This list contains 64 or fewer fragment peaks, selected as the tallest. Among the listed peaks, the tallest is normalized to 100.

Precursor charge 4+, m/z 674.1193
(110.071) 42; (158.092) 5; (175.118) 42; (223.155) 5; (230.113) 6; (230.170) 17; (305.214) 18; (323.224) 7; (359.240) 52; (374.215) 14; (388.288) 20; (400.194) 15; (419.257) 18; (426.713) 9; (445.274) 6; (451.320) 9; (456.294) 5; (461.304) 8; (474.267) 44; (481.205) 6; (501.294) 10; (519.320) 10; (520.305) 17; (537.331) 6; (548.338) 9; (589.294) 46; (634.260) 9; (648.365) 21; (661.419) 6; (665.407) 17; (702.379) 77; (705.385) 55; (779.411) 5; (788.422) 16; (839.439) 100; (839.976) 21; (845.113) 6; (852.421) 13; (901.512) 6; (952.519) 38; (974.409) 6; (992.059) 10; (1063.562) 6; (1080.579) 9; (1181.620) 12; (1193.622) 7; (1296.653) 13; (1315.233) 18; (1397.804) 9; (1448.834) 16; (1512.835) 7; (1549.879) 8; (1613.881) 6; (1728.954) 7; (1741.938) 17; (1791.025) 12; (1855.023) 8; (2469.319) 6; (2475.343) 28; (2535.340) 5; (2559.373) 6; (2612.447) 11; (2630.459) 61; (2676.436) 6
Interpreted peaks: 110.071 -> imm. H; 158.092 -> y1-NH3; 175.118 -> y1; 230.113 -> int. TQ; 305.214 -> tag ion; 359.240 -> y3; 419.257 -> b1; 474.267 -> y4; 481.205 -> int. HLDD; 520.305 -> b2; 548.338 -> int. K(+304.21)D; 589.294 -> y5; 648.365 -> b3; 661.419 -> int. LK(+304.21)D; 702.379 -> y6; 705.385 -> b4; 788.422 -> b5-CH4SO; 839.439 -> y7; 852.421 -> b5; 901.512 -> b6-CH4SO; 952.519 -> y8; 1063.562 -> y9-NH3; 1080.579 -> y9; 1181.620 -> y10; 1296.653 -> y11; 1397.804 -> b7; 1448.834 -> b8-CH4SO; 1512.835 -> b8; 1549.879 -> b9-CH4SO; 1613.881 -> b9; 1728.954 -> y12; 1741.938 -> b10; 1791.025 -> b11-CH4SO; 1855.023 -> b11
Candidates, best first:
- (+304.21)-NTQGM(+15.99)LK(+304.21)DTQLHLDDALR [confident, 99%]
Mods: a TMTpro tag on the N-terminus, oxidation on M5 and a TMTpro tag on K7
Formula: C102[13C]14H195N29[15N]4O37S
Mass error: +0.6 ppm
Intensity explained: 68%
Bonds covered: 16 of 17
Source protein: Myosin-4 (Myh4, Q5SX39)
Taxon: Mus musculus
Order taken from the database: A16-L17

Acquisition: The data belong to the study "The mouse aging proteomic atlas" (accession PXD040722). The sample was prepared from Mus musculus. Experimental condition: strain: C57BL/6J; genotype: wild type; mixed in run: ages 6, 15, 24 and 30 months. Digestion: trypsin. Tandem mass spectra were obtained on Orbitrap Fusion Lumos.